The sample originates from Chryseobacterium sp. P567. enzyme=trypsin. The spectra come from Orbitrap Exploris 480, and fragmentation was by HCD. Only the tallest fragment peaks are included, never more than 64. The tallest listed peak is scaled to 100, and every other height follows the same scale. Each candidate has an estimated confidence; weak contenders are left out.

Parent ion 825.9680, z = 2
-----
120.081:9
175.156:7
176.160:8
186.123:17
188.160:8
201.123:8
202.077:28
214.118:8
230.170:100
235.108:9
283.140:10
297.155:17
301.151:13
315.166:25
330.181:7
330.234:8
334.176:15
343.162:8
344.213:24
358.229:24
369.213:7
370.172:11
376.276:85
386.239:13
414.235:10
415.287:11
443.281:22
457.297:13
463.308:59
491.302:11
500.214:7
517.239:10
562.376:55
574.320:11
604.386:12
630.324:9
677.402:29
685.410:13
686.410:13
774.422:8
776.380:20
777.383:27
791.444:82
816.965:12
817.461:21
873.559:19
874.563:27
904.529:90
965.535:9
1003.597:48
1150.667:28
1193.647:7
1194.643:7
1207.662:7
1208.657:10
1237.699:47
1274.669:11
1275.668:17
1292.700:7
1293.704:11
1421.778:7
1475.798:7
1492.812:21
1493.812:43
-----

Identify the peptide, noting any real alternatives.
* ISNVSFVINDVSK(tmt)	high, 99%

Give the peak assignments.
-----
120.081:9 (imm. F)
175.156:7 (unassigned)
176.160:8 (unassigned)
186.123:17 (int NV-CO)
188.160:8 (unassigned)
201.123:8 (b2+)
202.077:28 (unassigned)
214.118:8 (int NV)
230.170:100 (cleaved tag)
235.108:9 (int SF)
283.140:10 (int SNV-H2O)
297.155:17 (b3-H2O+)
301.151:13 (int SNV)
315.166:25 (b3+)
330.181:7 (unassigned)
330.234:8 (unassigned)
334.176:15 (int VSF)
343.162:8 (int IND)
344.213:24 (unassigned)
358.229:24 (unassigned)
369.213:7 (unassigned)
370.172:11 (unassigned)
376.276:85 (y1+)
386.239:13 (a4+)
414.235:10 (b4+)
415.287:11 (unassigned)
443.281:22 (unassigned)
457.297:13 (unassigned)
463.308:59 (y2+)
491.302:11 (unassigned)
500.214:7 (unassigned)
517.239:10 (unassigned)
562.376:55 (y3+)
574.320:11 (unassigned)
604.386:12 (unassigned)
630.324:9 (b6-H2O+)
677.402:29 (y4+)
685.410:13 (unassigned)
686.410:13 (unassigned)
774.422:8 (y5-NH3+)
776.380:20 (unassigned)
777.383:27 (unassigned)
791.444:82 (y5+)
816.965:12 (prec-H2O++)
817.461:21 (prec-NH3++)
873.559:19 (unassigned)
874.563:27 (unassigned)
904.529:90 (y6+)
965.535:9 (unassigned)
1003.597:48 (y7+)
1150.667:28 (y8+)
1193.647:7 (unassigned)
1194.643:7 (unassigned)
1207.662:7 (unassigned)
1208.657:10 (unassigned)
1237.699:47 (y9+)
1274.669:11 (unassigned)
1275.668:17 (b12+)
1292.700:7 (unassigned)
1293.704:11 (unassigned)
1421.778:7 (unassigned)
1475.798:7 (unassigned)
1492.812:21 (unassigned)
1493.812:43 (unassigned)
-----

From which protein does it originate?
non-specific protein-tyrosine kinase (EU348_16755, A0A411DQV5, Chryseobacterium indologenes), residues 737 to 749.

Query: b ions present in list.
b2, b3, b4 and b12.